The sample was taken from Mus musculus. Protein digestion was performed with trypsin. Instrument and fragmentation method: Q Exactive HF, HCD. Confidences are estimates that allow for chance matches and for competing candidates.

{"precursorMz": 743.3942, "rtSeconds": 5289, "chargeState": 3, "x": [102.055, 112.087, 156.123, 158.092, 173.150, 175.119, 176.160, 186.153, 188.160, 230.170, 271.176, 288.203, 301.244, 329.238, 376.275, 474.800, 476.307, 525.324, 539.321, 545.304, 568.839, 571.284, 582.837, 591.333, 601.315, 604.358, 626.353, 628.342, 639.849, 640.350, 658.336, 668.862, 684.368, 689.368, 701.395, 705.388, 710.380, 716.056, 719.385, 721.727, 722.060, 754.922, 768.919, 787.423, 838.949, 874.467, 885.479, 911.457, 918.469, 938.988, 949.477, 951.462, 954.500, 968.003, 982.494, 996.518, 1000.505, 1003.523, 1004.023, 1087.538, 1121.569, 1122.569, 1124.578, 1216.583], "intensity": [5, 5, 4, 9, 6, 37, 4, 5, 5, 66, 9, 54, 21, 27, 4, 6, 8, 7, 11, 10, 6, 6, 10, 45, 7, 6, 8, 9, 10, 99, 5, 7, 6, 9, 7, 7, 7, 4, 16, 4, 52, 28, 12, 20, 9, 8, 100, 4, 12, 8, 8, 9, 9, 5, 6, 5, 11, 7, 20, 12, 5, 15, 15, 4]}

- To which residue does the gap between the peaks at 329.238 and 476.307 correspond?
  A difference of 147.069 is observed; it matches phenylalanine (F), residue mass 147.068.

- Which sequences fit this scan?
  [TMT6plex]-VFDK[TMT6plex]ESN[Deamidated]GTVM[Oxidation]GAELR
Confidence: near certain

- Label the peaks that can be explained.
  102.055 imm(E)
112.087 imm(R-NH3)
158.092 y1-NH3
175.119 y1
230.170 whole tag
271.176 y2-NH3
288.203 y2
301.244 a1
329.238 b1
474.800 b4²⁺
476.307 b2
539.321 b5²⁺
545.304 y5
582.837 b6²⁺
591.333 b3
628.342 y6-CH4SO
640.350 b7²⁺
668.862 b8²⁺
689.368 DK[TMT6plex]ES internal
710.380 b9-H2O²⁺
719.385 b9²⁺
722.060 p-CH4SO³⁺
768.919 b10²⁺
885.479 y9-CH4SO
949.477 y9
1000.505 y10-CH4SO
1087.538 y11-CH4SO
1216.583 y12-CH4SO

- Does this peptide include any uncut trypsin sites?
  1 missed: after K4.

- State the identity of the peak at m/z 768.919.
  m/z 768.919 corresponds to b10²⁺, i.e. the first 10 residues (VFDKESNGTV), charge 2+.

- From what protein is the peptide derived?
  Myosin light chain 4 (Myl4, P09541), residues 137 to 152.

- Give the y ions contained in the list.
  y1, y2, y5 and y9.